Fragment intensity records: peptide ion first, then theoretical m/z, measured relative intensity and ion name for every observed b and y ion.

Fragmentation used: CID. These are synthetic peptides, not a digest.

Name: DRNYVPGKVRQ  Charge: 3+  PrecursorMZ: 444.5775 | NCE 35
[147.0764, 1] y1
[152.0924, 1] y2^2+
[193.5928, 1] b3^2+
[201.6266, 1] y3^2+
[265.6741, 2] y4^2+
[272.1353, 1] b2
[275.1244, 2] b4^2+
[294.1848, 1] y5^2+
[303.1775, 2] y2
[324.6586, 3] b5^2+
[342.7112, 100] y6^2+
[373.1850, 1] b6^2+
[386.1783, 6] b3
[392.2454, 2] y7^2+
[402.2459, 16] y3
[465.7432, 1] b8^2+
[473.7771, 1] y8^2+
[515.2775, 1] b9^2+
[530.3409, 6] y4
[530.7985, 6] y9^2+
[549.2416, 52] b4
[587.3624, 15] y5
[593.3280, 1] b10^2+
[648.3100, 47] b5
[684.4152, 71] y6
[783.4835, 1] y7
[802.3842, 1] b7
[930.4792, 1] b8
[946.5469, 1] y8
[1029.5476, 1] b9

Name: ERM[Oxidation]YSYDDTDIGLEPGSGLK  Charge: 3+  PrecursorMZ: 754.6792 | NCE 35
[231.1396, 1] y5^2+
[260.1969, 1] y2
[298.6285, 1] b4^2+
[317.2183, 1] y3
[342.1445, 2] b5^2+
[344.1872, 2] y7^2+
[404.2504, 2] y4
[429.2400, 4] y9^2+
[433.1864, 1] b3
[461.2718, 3] y5
[481.1896, 3] b7^2+
[485.7820, 4] y10^2+
[538.7031, 3] b8^2+
[543.2955, 5] y11^2+
[558.3246, 75] y6
[589.2269, 6] b9^2+
[593.8193, 1] y12^2+
[646.7404, 45] b10^2+
[651.3328, 4] y13^2+
[683.2817, 3] b5
[687.3672, 57] y7
[703.2825, 59] b11^2+
[731.7932, 45] b12^2+
[788.3352, 44] b13^2+
[790.3779, 3] y15^2+
[800.4512, 23] y8
[833.8940, 1] y16^2+
[846.3451, 4] b6
[852.8565, 100] b14^2+
[857.4727, 94] y9
[901.3829, 4] b15^2+
[915.4256, 4] y17^2+
[929.8936, 5] b16^2+
[961.3720, 4] b7
[970.5568, 18] y10
[973.4097, 3] b17^2+
[988.9433, 2] y18^2+
[1001.9203, 2] b18^2+
[1058.4624, 17] b19^2+
[1066.9939, 1] y19^2+
[1076.3989, 3] b8
[1085.5837, 3] y11
[1177.4467, 6] b9
[1186.6313, 2] y12
[1292.4736, 7] b10
[1301.6583, 1] y13
[1405.5576, 1] b11
[1704.7058, 1] b14

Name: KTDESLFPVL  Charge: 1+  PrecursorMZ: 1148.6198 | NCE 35
[328.2231, 1] y3
[345.1768, 1] b3
[474.2195, 2] b4
[475.2915, 2] y4
[561.2515, 2] b5
[588.3755, 1] y5
[674.3356, 11] b6
[675.4076, 3] y6
[804.4502, 3] y7
[821.4039, 100] b7
[918.4567, 4] b8
[919.4771, 1] y8
[1017.5251, 37] b9
[1020.5248, 1] y9

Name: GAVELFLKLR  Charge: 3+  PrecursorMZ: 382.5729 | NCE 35
[129.0659, 5] b2
[175.1190, 1] y1
[208.6526, 1] y3^2+
[228.1343, 2] b3
[265.1947, 1] y4^2+
[288.2030, 1] y2
[357.1768, 1] b4
[395.2709, 3] y6^2+
[416.2980, 1] y3
[429.7578, 1] b8^2+
[459.7922, 27] y7^2+
[470.2609, 1] b5
[509.3264, 100] y8^2+
[529.3820, 1] y4
[544.8450, 1] y9^2+
[617.3293, 1] b6
[676.4504, 1] y5
[730.4134, 1] b7
[789.5345, 1] y6

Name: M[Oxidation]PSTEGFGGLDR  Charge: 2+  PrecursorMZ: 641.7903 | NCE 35
[245.0954, 28] b2
[290.1459, 10] y2
[332.1275, 6] b3
[332.6743, 6] y6^2+
[361.1850, 1] y7^2+
[403.2299, 5] y3
[425.7063, 2] y8^2+
[433.1751, 6] b4
[460.2514, 20] y4
[476.2302, 1] y9^2+
[517.2729, 100] y5
[519.7462, 8] y10^2+
[562.2177, 25] b5
[568.2725, 17] y11^2+
[619.2392, 11] b6
[664.3413, 24] y6
[721.3628, 99] y7
[766.3076, 12] b7
[823.3291, 3] b8
[850.4053, 48] y8
[880.3505, 2] b9
[951.4531, 58] y9
[993.4346, 7] b10
[1038.4851, 77] y10
[1108.4615, 13] b11
[1135.5378, 14] y11

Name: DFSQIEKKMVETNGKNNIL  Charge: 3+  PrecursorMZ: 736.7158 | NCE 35
[245.1860, 9] y2
[263.1026, 17] b2
[301.1870, 2] y5^2+
[350.1347, 8] b3
[359.2289, 6] y3
[437.2431, 3] y8^2+
[473.2718, 7] y4
[478.1932, 12] b4
[551.2986, 7] y10^2+
[554.2788, 20] b9^2+
[591.2773, 27] b5
[601.3668, 12] y5
[603.8130, 55] b10^2+
[658.3882, 35] y6
[668.3343, 47] b11^2+
[718.8582, 68] b12^2+
[720.3199, 41] b6
[772.4312, 24] y7
[775.8796, 22] b13^2+
[804.3903, 18] b14^2+
[809.4351, 33] y14^2+
[848.4149, 14] b7
[865.9771, 38] y15^2+
[868.4378, 53] b15^2+
[873.4789, 58] y8
[925.4593, 79] b16^2+
[930.0064, 11] y16^2+
[973.5224, 70] y17^2+
[976.5098, 18] b8
[982.4807, 100] b17^2+
[1002.5214, 33] y9
[1039.0228, 78] b18^2+
[1101.5898, 16] y10
[1107.5503, 4] b9
[1206.6188, 5] b10
[1232.6304, 4] y11
[1335.6613, 3] b11
[1436.7090, 1] b12
[1488.8203, 1] y13
[1550.7520, 1] b13
[1607.7734, 1] b14

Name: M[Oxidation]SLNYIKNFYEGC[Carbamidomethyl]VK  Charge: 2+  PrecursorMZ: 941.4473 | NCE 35
[348.1588, 7] b3
[406.2119, 7] y3
[462.2017, 13] b4
[463.2333, 52] y4
[564.2813, 2] b9^2+
[592.2759, 25] y5
[625.2650, 33] b5
[629.3184, 7] y10^2+
[710.3343, 8] b11^2+
[738.3491, 28] b6
[755.3392, 34] y6
[767.8716, 9] y12^2+
[818.8604, 4] b13^2+
[824.4136, 30] y13^2+
[866.4440, 10] b7
[867.9296, 12] y14^2+
[868.3945, 14] b14^2+
[902.4077, 43] y7
[980.4870, 6] b8
[1016.4506, 100] y8
[1127.5554, 20] b9
[1144.5455, 100] y9
[1257.6296, 53] y10
[1290.6188, 13] b10
[1419.6613, 22] b11
[1420.6930, 34] y11
[1476.6827, 2] b12
[1534.7358, 21] y12
[1636.7134, 5] b13
[1647.8199, 2] y13
[1734.8519, 1] y14
[1735.7819, 4] b14

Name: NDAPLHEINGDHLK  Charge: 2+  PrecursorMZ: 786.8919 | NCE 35
[230.0771, 1] b2
[260.1969, 2] y2
[301.1143, 2] b3
[389.1799, 1] b7^2+
[397.2558, 13] y3
[398.1670, 4] b4
[463.2405, 1] y8^2+
[511.2511, 8] b5
[512.2827, 11] y4
[531.7700, 8] y9^2+
[569.3042, 4] y5
[588.3120, 3] y10^2+
[588.7676, 3] b11^2+
[636.8384, 65] y11^2+
[648.3100, 12] b6
[657.2971, 29] b12^2+
[672.3569, 100] y12^2+
[683.3471, 48] y6
[713.8391, 25] b13^2+
[729.8704, 9] y13^2+
[796.4312, 10] y7
[890.4366, 12] b8
[925.4738, 17] y8
[1004.4796, 6] b9
[1061.5011, 3] b10
[1062.5327, 18] y9
[1175.6167, 3] y10
[1176.5280, 18] b11
[1272.6696, 18] y11
[1313.5869, 4] b12
[1343.7067, 1] y12
[1426.6710, 7] b13

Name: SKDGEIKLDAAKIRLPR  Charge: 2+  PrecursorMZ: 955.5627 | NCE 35
[272.1717, 1] y2
[331.1612, 1] b3
[385.2558, 2] y3
[388.1827, 1] b4
[436.2478, 1] b8^2+
[462.8087, 5] y8^2+
[517.2253, 1] b5
[520.3222, 1] y9^2+
[529.2798, 1] b10^2+
[541.3569, 2] y4
[576.8642, 1] y10^2+
[630.3093, 4] b6
[640.9117, 3] y11^2+
[654.4410, 2] y5
[685.3879, 1] b13^2+
[697.4537, 11] y12^2+
[758.4043, 3] b7
[761.9750, 1] y13^2+
[763.4385, 1] b14^2+
[782.5359, 4] y6
[790.4858, 100] y14^2+
[819.9805, 2] b15^2+
[847.9992, 11] y15^2+
[853.5731, 7] y7
[868.5069, 4] b16^2+
[871.4883, 4] b8
[912.0467, 1] y16^2+
[924.6102, 78] y8
[986.5153, 41] b9
[1039.6371, 5] y9
[1057.5524, 2] b10
[1128.5895, 2] b11
[1152.7212, 3] y10
[1256.6844, 1] b12
[1280.8162, 2] y11
[1369.7686, 1] b13
[1393.9001, 1] y12
[1522.9427, 1] y13
[1525.8696, 2] b14
[1579.9642, 1] y14
[1638.9537, 2] b15
[1694.9912, 1] y15
[1736.0065, 1] b16

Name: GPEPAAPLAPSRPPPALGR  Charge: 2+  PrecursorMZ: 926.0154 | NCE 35
[284.1241, 1] b3
[345.2245, 1] y3
[381.1768, 1] b4
[416.2616, 1] y4
[452.2140, 1] b5
[513.3143, 1] y5
[523.2511, 5] b6
[524.3065, 2] y10^2+
[559.8251, 2] y11^2+
[610.3671, 2] y6
[616.3671, 1] y12^2+
[620.3038, 1] b7
[621.3355, 1] b13^2+
[664.8935, 11] y13^2+
[700.4120, 7] y14^2+
[707.4199, 31] y7
[718.3882, 1] b15^2+
[733.3879, 2] b8
[753.9068, 3] b16^2+
[784.4570, 100] y16^2+
[804.4250, 9] b9
[810.4489, 2] b17^2+
[838.9596, 2] b18^2+
[848.9783, 21] y17^2+
[863.5210, 5] y8
[897.5047, 6] y18^2+
[901.4778, 5] b10
[950.5530, 1] y9
[988.5098, 5] b11
[1047.6058, 3] y10
[1118.6429, 1] y11
[1144.6110, 20] b12
[1231.7269, 2] y12
[1241.6637, 1] b13
[1328.7798, 4] y13
[1338.7164, 1] b14
[1399.8169, 1] y14
[1435.7692, 1] b15
[1470.8540, 1] y15
[1506.8064, 1] b16
[1567.9067, 1] y16
[1619.8904, 1] b17
[1676.9119, 5] b18
[1696.9493, 1] y17
[1794.0021, 1] y18